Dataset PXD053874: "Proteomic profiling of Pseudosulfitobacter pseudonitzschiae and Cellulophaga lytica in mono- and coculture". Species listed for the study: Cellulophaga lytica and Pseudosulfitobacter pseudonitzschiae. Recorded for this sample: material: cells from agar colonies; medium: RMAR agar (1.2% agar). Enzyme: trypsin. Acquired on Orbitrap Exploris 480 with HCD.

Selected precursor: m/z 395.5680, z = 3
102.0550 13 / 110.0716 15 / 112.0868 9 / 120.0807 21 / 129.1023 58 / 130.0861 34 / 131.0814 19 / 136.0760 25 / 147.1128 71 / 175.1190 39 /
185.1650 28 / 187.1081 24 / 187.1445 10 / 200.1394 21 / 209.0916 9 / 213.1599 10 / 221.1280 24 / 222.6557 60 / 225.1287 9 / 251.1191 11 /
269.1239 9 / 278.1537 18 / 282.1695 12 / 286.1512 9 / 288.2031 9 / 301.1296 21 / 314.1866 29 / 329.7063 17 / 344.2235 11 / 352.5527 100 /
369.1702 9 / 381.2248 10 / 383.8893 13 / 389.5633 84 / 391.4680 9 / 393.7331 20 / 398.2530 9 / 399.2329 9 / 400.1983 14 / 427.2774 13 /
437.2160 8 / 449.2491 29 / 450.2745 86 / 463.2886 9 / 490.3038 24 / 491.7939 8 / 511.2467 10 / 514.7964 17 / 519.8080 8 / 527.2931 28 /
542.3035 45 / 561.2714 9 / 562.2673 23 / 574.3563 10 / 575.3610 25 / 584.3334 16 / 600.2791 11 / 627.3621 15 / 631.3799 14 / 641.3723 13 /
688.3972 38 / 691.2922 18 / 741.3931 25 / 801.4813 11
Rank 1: ERLQVDRLR - near certain, 99%
Modified residues: none; Molecular formula: C49H89N19O15; Theoretical neutral mass: 1183.6786 Da; Mass error: +3.0 ppm; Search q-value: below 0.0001; Source protein: Small ribosomal subunit protein uS2 (rpsB, F0RC28); Protein positions: 134-142; Measured neutral mass: 1183.682 Da
Matched peaks:
a1: 102.06
Imm-R-NH3: 112.09
y1: 175.12
y3 2+: 222.66
b2-NH3: 269.12
b2: 286.15
y2: 288.20
y5 2+: 329.71
y8 3+: 352.55
b3-H2O: 381.22
precursor-H2O 3+: 389.56
y6 2+: 393.73
internal-RLQ: 398.25
b3: 399.23
y3-NH3: 427.28
b7 2+: 449.25
y7 2+: 450.27
y8-NH3 2+: 519.81
b4: 527.29
y4-NH3: 542.30
y5-NH3: 641.37
b6: 741.39
Probable co-eluting peptide: IVATLGPATSKK/3 at m/z 395.91, with y1 147.11, b2 213.16, y4 463.29, y6 631.38, y7 688.40, y8 801.48